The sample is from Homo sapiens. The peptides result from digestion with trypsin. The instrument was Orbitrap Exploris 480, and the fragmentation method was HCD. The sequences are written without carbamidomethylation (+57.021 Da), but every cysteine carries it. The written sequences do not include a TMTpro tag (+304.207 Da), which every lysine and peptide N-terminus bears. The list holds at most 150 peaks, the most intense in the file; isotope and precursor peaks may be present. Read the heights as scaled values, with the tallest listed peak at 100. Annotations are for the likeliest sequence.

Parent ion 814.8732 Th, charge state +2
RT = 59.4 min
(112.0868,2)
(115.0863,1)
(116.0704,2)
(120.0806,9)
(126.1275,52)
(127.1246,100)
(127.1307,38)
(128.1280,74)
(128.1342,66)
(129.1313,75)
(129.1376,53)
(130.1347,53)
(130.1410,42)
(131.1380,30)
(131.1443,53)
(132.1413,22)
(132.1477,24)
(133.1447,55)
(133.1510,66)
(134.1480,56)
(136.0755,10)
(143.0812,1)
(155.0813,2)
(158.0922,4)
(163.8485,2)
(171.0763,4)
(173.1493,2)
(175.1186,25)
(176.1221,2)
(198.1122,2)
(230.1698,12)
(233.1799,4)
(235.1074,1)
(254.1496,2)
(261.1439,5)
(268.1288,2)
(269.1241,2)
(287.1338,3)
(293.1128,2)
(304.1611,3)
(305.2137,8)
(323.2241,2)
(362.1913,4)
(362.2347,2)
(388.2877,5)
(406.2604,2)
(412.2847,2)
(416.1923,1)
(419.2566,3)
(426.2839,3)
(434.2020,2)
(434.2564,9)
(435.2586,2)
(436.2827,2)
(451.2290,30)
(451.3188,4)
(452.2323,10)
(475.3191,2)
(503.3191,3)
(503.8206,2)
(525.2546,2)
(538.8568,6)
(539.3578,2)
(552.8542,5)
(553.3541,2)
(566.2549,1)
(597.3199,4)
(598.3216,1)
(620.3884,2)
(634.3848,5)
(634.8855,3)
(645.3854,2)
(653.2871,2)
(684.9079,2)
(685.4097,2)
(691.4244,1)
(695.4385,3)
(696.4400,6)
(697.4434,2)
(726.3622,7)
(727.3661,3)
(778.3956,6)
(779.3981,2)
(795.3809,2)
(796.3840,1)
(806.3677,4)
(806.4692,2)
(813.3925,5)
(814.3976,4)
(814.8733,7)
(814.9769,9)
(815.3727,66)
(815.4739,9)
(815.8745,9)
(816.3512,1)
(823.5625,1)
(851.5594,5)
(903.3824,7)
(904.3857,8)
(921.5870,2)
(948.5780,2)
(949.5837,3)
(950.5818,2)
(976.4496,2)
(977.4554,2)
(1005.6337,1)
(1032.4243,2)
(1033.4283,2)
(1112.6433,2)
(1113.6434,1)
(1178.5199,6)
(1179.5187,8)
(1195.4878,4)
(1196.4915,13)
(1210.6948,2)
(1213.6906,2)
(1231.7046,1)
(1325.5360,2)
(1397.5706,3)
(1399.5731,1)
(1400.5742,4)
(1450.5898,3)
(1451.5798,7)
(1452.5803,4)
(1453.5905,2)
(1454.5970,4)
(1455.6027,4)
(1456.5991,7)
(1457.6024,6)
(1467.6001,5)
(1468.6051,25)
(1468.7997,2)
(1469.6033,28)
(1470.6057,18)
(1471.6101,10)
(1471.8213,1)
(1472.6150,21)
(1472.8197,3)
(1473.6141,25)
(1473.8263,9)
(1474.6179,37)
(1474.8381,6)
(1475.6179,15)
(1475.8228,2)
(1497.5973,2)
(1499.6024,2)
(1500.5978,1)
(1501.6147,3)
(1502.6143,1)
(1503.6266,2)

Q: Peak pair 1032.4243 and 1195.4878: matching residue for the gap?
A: The match is tyrosine (Y): gap 163.0635, residue mass 163.0633.

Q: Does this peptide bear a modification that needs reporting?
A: Modifications to report: none.

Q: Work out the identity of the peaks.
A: 175.1186 -> y(1) +R, 304.1611 -> y(2) +E, 451.2290 -> y(3) +F, 566.2549 -> y(4) +D, 653.2871 -> y(5) +S, 903.3824 -> y(7) +SY, 1032.4243 -> y(8) +E, 1195.4878 -> y(9) +Y, 434.2564 -> b(1) +E, 597.3199 -> b(2) +Y, 726.3622 -> b(3) +E, 976.4496 -> b(5) +SY, 1178.5199 -> b(7) +SD, 158.0922 -> y(1)-NH3, 287.1338 -> y(2)-NH3, 434.2020 -> y(3)-NH3, 795.3809 -> b(4)-H2O, 406.2604 -> a(1), 814.8733 -> p++, 112.0868 -> Imm-R-NH3, 120.0806 -> Imm-F, 136.0755 -> Imm-Y, 305.2137 -> cleaved tag, 126.1275 -> reporter ion, 127.1246 -> reporter ion, 127.1307 -> reporter ion, 128.1280 -> reporter ion, 128.1342 -> reporter ion, 129.1313 -> reporter ion, 129.1376 -> reporter ion, 130.1347 -> reporter ion, 130.1410 -> reporter ion, 131.1380 -> reporter ion, 131.1443 -> reporter ion, 132.1413 -> reporter ion, 132.1477 -> reporter ion, 133.1447 -> reporter ion, 133.1510 -> reporter ion, 134.1480 -> reporter ion, 176.1221 -> y(1) iso1, 435.2586 -> b(1) iso1, 452.2323 -> y(3) iso1, 598.3216 -> b(2) iso1, 727.3661 -> b(3) iso1, 796.3840 -> b(4)-H2O iso1, 904.3857 -> y(7) iso1, 977.4554 -> b(5) iso1, 1033.4283 -> y(8) iso1, 1179.5187 -> b(7) iso1

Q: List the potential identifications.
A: EYESYSDFER (0.99)

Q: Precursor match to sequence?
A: The deviation from the calculated m/z of 814.8736 is -0.5 ppm.

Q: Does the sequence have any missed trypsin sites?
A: It has none.

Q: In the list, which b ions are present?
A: b1, b2, b3, b5 and b7.

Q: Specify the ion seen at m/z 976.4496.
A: It is b(5) at m/z 976.4496: the first 5 residues (EYESY), charge 1+.